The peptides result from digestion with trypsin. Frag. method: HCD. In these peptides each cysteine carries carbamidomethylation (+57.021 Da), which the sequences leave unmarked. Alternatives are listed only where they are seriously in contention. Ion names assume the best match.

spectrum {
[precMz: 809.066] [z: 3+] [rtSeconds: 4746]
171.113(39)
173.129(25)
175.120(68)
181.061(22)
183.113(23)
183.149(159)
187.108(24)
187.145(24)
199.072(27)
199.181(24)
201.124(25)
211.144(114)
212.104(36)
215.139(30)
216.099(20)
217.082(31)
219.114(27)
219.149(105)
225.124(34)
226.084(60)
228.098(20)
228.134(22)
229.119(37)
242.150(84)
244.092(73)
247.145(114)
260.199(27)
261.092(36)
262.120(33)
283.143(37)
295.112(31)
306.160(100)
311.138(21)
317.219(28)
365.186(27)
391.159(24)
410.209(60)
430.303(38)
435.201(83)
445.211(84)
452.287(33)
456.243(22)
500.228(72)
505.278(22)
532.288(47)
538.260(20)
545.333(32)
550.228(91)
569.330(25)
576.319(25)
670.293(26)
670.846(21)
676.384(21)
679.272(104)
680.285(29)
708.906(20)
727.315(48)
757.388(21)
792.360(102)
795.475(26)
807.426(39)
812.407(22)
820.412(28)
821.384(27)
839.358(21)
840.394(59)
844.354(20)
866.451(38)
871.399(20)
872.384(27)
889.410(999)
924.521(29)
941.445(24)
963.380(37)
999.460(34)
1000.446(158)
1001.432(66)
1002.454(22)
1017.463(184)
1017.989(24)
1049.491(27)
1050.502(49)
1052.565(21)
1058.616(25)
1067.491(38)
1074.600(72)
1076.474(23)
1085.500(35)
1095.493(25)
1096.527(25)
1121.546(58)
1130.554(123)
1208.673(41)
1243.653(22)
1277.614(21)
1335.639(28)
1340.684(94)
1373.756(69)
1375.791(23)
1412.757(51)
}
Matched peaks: 171.113 [GI internal]; 175.120 [y1]; 183.149 [PI-CO internal]; 187.145 [IT-CO internal]; 211.144 [PI internal]; 215.139 [IT internal]; 219.149 [a2]; 242.150 [IQ internal]; 247.145 [b2]; 261.092 [ME internal]; 283.143 [FY-CO internal]; 295.112 [YM internal]; 306.160 [y2]; 311.138 [FY internal]; 410.209 [b3]; 435.201 [y3]; 445.211 [y7++]; 452.287 [PIIQ internal]; 500.228 [y8-H2O++]; 550.228 [y4]; 670.293 [b5]; 670.846 [y11++]; 679.272 [y5]; 727.315 [b6]; 792.360 [y6]; 812.407 [a7]; 840.394 [b7]; 871.399 [y7-H2O]; 872.384 [y7-NH3]; 889.410 [y7]; 941.445 [b8]; 999.460 [y8-H2O]; 1000.446 [y8-NH3]; 1017.463 [y8]; 1067.491 [b10-H2O]; 1085.500 [b10]; 1130.554 [y9]; 1243.653 [y10]; 1277.614 [b12-H2O]; 1340.684 [y11]
Candidate peptides: {"VFYMEGITGSPIIQPLEDEMR": "99%"}
Calculated mass: 2424.1705 Da
Cleavages seen: 17 of 20
Residues the ladder does not order: V1-F2, M4-E5, G9-S10